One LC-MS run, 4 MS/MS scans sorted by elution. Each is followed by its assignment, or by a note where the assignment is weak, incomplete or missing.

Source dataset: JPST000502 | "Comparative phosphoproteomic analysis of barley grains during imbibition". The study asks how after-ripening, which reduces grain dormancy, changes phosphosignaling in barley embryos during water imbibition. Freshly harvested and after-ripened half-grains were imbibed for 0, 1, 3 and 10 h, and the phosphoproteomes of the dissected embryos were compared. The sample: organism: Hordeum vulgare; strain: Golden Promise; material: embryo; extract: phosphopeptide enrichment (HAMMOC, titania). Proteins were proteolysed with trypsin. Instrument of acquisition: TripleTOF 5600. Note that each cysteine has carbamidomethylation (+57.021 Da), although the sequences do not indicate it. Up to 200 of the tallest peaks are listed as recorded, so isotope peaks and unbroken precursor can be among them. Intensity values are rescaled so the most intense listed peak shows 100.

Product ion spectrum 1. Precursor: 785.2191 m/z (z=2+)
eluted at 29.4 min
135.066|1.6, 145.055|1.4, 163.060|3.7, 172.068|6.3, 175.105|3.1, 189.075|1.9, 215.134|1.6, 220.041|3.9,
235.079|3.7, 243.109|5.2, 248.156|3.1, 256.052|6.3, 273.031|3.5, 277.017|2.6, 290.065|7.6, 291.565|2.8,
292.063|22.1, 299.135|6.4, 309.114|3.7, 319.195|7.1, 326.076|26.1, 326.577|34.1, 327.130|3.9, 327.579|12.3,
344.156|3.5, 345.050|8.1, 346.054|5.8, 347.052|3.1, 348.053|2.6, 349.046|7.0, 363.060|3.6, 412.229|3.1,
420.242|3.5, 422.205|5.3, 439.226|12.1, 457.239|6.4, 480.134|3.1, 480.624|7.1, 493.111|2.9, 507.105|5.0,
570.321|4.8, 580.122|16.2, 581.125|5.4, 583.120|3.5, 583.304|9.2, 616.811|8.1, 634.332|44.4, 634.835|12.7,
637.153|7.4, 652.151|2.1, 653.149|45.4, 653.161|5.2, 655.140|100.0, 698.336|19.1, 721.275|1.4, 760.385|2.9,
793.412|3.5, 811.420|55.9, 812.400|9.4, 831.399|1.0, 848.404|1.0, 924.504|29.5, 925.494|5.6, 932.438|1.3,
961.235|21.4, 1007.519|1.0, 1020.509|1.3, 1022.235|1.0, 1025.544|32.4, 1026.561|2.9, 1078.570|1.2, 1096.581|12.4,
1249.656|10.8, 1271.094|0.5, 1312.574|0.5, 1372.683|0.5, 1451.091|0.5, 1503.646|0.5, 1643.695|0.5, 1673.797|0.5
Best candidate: unknown

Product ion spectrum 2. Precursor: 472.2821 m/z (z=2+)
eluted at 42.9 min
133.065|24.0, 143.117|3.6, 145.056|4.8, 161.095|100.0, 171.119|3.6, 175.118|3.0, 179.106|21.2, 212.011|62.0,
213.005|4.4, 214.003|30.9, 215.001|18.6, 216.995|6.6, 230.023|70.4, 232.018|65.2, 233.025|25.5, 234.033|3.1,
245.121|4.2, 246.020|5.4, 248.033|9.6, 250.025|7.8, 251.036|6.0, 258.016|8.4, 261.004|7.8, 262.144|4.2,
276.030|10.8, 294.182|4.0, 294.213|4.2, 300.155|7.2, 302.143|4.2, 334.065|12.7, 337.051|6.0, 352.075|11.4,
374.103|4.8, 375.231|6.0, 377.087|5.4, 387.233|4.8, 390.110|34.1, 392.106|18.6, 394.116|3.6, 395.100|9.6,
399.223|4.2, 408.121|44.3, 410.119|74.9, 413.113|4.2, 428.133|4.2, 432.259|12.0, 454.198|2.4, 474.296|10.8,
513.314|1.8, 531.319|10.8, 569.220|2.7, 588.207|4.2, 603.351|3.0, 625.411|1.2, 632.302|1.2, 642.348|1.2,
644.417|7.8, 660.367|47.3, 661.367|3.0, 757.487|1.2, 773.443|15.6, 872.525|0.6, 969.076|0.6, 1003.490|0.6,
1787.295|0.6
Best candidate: GLIGEVISR [0.85]; or none of these [0.15]
Annotation: a2+ = 143.117; y1+ = 175.118; y2-NH3+ = 245.121; y2+ = 262.144; y3+ = 375.231; y7++ = 387.233; y4+ = 474.296; y5+ = 603.351; y6-H2O+ = 642.348; y6+ = 660.367; y6+ 13C = 661.367; y7+ = 773.443

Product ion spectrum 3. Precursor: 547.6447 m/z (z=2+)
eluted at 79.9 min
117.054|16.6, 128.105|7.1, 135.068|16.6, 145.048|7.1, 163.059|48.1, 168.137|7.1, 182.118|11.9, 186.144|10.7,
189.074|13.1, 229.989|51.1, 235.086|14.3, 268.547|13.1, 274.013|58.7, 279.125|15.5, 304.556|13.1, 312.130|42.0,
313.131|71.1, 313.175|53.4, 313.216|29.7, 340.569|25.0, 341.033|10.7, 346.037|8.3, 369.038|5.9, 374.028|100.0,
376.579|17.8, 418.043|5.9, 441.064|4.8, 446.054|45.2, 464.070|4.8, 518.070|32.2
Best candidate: no confident match

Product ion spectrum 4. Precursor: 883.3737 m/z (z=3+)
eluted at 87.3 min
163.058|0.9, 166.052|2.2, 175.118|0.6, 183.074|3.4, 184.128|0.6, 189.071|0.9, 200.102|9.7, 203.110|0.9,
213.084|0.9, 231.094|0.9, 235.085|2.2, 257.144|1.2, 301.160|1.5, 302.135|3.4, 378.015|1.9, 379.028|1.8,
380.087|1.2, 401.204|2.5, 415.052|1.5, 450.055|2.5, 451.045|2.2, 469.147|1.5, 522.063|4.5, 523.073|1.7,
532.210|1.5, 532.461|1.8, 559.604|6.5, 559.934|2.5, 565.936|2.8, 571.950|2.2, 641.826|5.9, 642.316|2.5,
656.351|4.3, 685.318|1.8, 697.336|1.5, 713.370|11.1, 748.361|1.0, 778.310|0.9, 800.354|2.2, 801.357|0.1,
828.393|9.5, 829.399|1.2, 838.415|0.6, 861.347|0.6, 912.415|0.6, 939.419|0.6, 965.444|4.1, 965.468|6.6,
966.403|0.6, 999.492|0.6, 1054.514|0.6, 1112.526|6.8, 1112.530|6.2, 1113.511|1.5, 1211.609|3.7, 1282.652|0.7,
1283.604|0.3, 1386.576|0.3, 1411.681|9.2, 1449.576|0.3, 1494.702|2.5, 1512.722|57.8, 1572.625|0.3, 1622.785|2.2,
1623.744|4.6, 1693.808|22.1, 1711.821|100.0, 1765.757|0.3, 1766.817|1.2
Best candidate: no peptide assigned